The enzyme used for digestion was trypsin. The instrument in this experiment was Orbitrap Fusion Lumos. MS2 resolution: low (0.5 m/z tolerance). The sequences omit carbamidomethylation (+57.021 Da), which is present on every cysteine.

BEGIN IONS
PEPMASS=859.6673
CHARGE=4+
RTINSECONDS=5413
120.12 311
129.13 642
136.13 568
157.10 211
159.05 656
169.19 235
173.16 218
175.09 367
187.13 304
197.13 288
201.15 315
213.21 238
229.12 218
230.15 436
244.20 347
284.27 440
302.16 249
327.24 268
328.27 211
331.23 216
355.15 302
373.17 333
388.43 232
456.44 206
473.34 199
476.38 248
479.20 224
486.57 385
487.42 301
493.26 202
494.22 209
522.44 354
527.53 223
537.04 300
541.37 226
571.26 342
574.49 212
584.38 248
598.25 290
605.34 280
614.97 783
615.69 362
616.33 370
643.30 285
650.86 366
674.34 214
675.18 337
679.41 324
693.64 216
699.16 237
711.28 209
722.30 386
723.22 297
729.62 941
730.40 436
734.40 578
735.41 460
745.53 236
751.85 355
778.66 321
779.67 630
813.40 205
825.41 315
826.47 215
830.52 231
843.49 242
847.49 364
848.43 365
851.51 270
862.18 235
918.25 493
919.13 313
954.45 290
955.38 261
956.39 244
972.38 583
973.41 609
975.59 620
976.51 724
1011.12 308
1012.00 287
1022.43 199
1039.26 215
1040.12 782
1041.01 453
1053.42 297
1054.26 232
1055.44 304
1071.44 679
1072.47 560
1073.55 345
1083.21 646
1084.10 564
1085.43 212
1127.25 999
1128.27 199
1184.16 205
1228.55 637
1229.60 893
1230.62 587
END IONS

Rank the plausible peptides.
EGWQDKVEVLSSGADDYVTKPFHIEEVMAR
Estimated confidence: near certain

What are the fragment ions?
| m/z | ion |
|---|---|
| 175.09 | y1 |
| 476.38 | y4 |
| 605.34 | y5 |
| 734.40 | y6 |
| 847.49 | y7 |
| 1228.55 | y10 |
| 918.25 | y15^2 |
| 975.59 | y16^2 |
| 650.86 | y16^3 |
| 1011.12 | y17^2 |
| 693.64 | y18^3 |
| 1083.21 | y19^2 |
| 187.13 | b2 |
| 373.17 | b3 |
| 616.33 | b5 |
| 843.49 | b7 |
| 972.38 | b8 |
| 1071.44 | b9 |
| 157.10 | y1-18 |
| 229.12 | y2-17 |
| 598.25 | b5-18 |
| 954.45 | b8-18 |
| 1053.42 | b9-18 |
| 120.12 | F immonium |
| 136.13 | Y immonium |
| 159.05 | W immonium |
| 1054.26 | b9-18 13C |
| 1072.47 | b9 13C |

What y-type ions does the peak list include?
y1, y4, y5, y6, y7, y10, y15, y16, y17, y18 and y19.

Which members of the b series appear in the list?
b2, b3, b5, b7, b8 and b9.

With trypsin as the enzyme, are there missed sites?
The enzyme failed to cut after K6, giving a count of 1.

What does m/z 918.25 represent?
m/z 918.25 is due to y15^2, that is, the last 15 residues (DYVTKPFHIEEVMAR), charge 2+.